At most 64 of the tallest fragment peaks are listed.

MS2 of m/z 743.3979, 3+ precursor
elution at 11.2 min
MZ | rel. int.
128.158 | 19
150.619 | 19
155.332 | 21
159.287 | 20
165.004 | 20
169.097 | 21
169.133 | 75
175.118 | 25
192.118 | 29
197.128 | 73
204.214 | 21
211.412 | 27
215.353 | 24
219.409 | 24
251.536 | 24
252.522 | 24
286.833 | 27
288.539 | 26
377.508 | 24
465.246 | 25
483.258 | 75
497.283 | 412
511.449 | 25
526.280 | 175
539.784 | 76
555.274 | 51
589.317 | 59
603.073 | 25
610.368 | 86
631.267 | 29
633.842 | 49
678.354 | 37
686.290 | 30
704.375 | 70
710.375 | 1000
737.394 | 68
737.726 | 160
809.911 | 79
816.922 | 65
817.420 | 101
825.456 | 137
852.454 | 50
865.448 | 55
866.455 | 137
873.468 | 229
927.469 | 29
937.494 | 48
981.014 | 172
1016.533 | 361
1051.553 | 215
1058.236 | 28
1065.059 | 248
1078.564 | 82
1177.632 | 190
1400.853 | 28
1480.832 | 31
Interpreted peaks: 175.118: y1, 497.283: y4, 610.368: y5, 825.456: y7, 1051.553: y9, 526.280: y9^2, 633.842: y11^2, 873.468: y15^2, 937.494: y16^2, 981.014: y17^2, 1016.533: y18^2, 1065.059: y19^2, 710.375: y19^3, 197.128: b2, 483.258: b5, 1177.632: b11, 589.317: b11^2, 809.911: b15^2, 866.455: b16^2, 465.246: b5-18, 169.133: a2, 737.394: precursor-18^3, 737.726: precursor-17^3, 169.097: int. PA, 555.274: int. PESQI
Top candidate: VPASQPRPESKPESQIPPQR
Confidence in the match: 0.99
Modified residues: none | Formula: C96H158N30O31 | Monoisotopic mass: 2227.1709 Da | Error: +0.4 ppm | Bond coverage: 11 of 19 | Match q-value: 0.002 | From protein: Ras GTPase-activating protein-binding protein 1 (G3BP1, Q13283) | Residues the ladder does not order: P6-E9, S10-K11, P12-E13, S14-Q15, P17-Q19

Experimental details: Organisms in this study: Homo sapiens and Rattus norvegicus. The study asks whether O-GlcNAcylation regulates stress granule formation in cardiomyocytes through the stress granule scaffold G3BP1. EGFP-tagged human G3BP1 was expressed in rat H9c2 cardiac cells, affinity purified, and the gel band was analysed by LC-MS/MS to map O-GlcNAc sites. Sample details: strain: H9c2; material: cardiomyoblast cells, GFP-Trap eluate gel band; genotype: overexpression of human EGFP-G3BP1 (adenovirus); dose: MOI 50; time: 24 h after transduction; medium: DMEM with 10% fetal bovine serum; extract: GFP-Trap pull-down, in-gel trypsin digest; fraction: gel bands a-b (~79 kDa doublet). Digestion was done with trypsin. Fragmentation was carried out by HCD, with Orbitrap Fusion Lumos as the instrument.